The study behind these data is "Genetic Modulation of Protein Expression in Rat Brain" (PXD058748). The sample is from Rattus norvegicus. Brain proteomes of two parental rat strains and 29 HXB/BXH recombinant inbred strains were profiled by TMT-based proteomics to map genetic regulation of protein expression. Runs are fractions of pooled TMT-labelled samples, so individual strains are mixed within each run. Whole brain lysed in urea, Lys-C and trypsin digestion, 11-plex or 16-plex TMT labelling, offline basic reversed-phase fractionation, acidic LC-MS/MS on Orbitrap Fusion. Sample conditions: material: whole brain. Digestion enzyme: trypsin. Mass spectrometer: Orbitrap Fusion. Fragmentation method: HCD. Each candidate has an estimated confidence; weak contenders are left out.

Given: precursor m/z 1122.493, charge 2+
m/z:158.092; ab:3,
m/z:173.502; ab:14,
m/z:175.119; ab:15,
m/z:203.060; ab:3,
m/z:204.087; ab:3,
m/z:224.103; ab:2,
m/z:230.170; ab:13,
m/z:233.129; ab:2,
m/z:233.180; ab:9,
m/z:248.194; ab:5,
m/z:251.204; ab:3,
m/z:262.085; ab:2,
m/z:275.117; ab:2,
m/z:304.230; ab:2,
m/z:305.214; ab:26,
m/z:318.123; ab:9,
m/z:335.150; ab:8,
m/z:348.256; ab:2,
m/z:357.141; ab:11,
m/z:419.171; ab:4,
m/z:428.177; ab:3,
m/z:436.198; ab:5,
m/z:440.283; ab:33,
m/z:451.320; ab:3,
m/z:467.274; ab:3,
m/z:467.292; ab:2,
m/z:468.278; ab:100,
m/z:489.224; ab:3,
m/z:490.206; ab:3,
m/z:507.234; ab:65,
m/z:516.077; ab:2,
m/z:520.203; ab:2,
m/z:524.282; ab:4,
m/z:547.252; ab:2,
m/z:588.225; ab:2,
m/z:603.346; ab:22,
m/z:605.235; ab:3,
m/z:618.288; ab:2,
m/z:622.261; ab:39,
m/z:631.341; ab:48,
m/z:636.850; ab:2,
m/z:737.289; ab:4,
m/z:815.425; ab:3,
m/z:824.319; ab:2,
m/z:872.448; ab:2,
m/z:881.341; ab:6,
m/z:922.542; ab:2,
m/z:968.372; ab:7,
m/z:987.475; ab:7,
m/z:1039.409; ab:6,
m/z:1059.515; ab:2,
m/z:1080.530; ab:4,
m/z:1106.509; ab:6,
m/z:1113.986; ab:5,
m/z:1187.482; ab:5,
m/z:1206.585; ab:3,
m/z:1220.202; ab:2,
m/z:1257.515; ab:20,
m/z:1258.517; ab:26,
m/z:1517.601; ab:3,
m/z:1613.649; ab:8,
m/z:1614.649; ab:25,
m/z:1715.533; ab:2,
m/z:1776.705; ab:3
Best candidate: [TMTpro]-YYPSGDAFASGSDDATC[Carbamidomethyl]R - almost certain
Mods: a TMTpro tag on the N-terminus and carbamidomethylation on C17
Chemical formula: C89[13C]7H139N23[15N]2O35S
Intensity explained: 79%
Backbone bonds with an ion: 15 of 17
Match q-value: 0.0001
Source protein: Guanine nucleotide-binding protein subunit beta-5 (Gnb5, P62882)
Protein positions: 247-264
Neutral mass: 2242.971 Da
Stretches of unproven order: P3-S4, A7-F8
Fragment matches:
m/z:158.092; ab:3; ann:y1-17,
m/z:173.502; ab:14; ann:unknown,
m/z:175.119; ab:15; ann:y1,
m/z:203.060; ab:3; ann:unknown,
m/z:204.087; ab:3; ann:unknown,
m/z:224.103; ab:2; ann:unknown,
m/z:230.170; ab:13; ann:unknown,
m/z:233.129; ab:2; ann:unknown,
m/z:233.180; ab:9; ann:unknown,
m/z:248.194; ab:5; ann:unknown,
m/z:251.204; ab:3; ann:unknown,
m/z:262.085; ab:2; ann:TC[Carbamidomethyl] internal,
m/z:275.117; ab:2; ann:unknown,
m/z:304.230; ab:2; ann:unknown,
m/z:305.214; ab:26; ann:whole tag,
m/z:318.123; ab:9; ann:y2-17,
m/z:335.150; ab:8; ann:y2,
m/z:348.256; ab:2; ann:unknown,
m/z:357.141; ab:11; ann:PSGD internal,
m/z:419.171; ab:4; ann:y3-17,
m/z:428.177; ab:3; ann:PSGDA internal,
m/z:436.198; ab:5; ann:y3,
m/z:440.283; ab:33; ann:a1,
m/z:451.320; ab:3; ann:unknown,
m/z:467.274; ab:3; ann:unknown,
m/z:467.292; ab:2; ann:unknown,
m/z:468.278; ab:100; ann:b1,
m/z:489.224; ab:3; ann:y4-18,
m/z:490.206; ab:3; ann:y4-17,
m/z:507.234; ab:65; ann:y4,
m/z:516.077; ab:2; ann:unknown,
m/z:520.203; ab:2; ann:y10^2,
m/z:524.282; ab:4; ann:unknown,
m/z:547.252; ab:2; ann:unknown,
m/z:588.225; ab:2; ann:unknown,
m/z:603.346; ab:22; ann:a2,
m/z:605.235; ab:3; ann:y5-17,
m/z:618.288; ab:2; ann:unknown,
m/z:622.261; ab:39; ann:y5,
m/z:631.341; ab:48; ann:b2,
m/z:636.850; ab:2; ann:unknown,
m/z:737.289; ab:4; ann:y6,
m/z:815.425; ab:3; ann:b4,
m/z:824.319; ab:2; ann:y7,
m/z:872.448; ab:2; ann:b5,
m/z:881.341; ab:6; ann:y8,
m/z:922.542; ab:2; ann:unknown,
m/z:968.372; ab:7; ann:y9,
m/z:987.475; ab:7; ann:b6,
m/z:1039.409; ab:6; ann:y10,
m/z:1059.515; ab:2; ann:unknown,
m/z:1080.530; ab:4; ann:unknown,
m/z:1106.509; ab:6; ann:unknown,
m/z:1113.986; ab:5; ann:precursor-17^2,
m/z:1187.482; ab:5; ann:unknown,
m/z:1206.585; ab:3; ann:unknown,
m/z:1220.202; ab:2; ann:unknown,
m/z:1257.515; ab:20; ann:y12,
m/z:1258.517; ab:26; ann:y12 isotope,
m/z:1517.601; ab:3; ann:unknown,
m/z:1613.649; ab:8; ann:y16,
m/z:1614.649; ab:25; ann:unknown,
m/z:1715.533; ab:2; ann:unknown,
m/z:1776.705; ab:3; ann:y17